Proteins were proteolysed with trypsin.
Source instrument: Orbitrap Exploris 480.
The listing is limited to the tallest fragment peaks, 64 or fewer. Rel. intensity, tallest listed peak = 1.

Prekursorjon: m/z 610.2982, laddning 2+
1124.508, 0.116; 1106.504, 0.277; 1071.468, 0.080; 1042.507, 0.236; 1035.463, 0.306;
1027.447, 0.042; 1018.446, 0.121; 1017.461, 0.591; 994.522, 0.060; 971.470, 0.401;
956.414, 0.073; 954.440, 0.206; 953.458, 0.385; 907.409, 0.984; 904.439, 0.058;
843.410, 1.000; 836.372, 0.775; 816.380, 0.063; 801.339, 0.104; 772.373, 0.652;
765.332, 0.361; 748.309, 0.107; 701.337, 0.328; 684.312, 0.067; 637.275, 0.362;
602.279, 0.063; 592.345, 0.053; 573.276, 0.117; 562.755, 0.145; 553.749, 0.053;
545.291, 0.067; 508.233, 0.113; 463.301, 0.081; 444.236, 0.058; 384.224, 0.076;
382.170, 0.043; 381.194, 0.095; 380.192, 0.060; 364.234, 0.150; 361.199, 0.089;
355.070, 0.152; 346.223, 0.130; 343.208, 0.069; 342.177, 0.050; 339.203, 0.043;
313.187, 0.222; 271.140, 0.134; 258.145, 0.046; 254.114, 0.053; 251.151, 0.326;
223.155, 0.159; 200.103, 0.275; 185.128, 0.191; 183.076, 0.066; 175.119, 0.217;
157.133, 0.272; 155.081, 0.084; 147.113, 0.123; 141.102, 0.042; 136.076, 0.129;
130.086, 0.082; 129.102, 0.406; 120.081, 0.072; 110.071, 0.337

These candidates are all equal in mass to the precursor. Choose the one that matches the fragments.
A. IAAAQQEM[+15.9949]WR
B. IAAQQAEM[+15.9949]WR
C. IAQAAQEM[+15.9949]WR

The peptide is IAQAAQEM[+15.9949]WR (C). Matching the b and y ions to the spectrum gives 9 for A, 10 for B and 12 for C.

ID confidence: secure, 99%
Ion assignments:
843.410	y7-CH4SO
907.409	y7
836.372	y6
772.373	y6-CH4SO
1017.461	y8-H2O
971.470	y8-CH4SO
637.275	y4
765.332	y5
701.337	y5-CH4SO
1035.463	y8
1106.504	y9
200.103	internal AQ
157.133	a2
1042.507	y9-CH4SO
313.187	b3
175.119	y1
185.128	b2
271.140	internal AQA
1018.446	y8-NH3
573.276	y4-CH4SO
508.233	y3
748.309	y5-NH3
361.199	y2
384.224	b4
444.236	y3-CH4SO
342.177	internal AQAA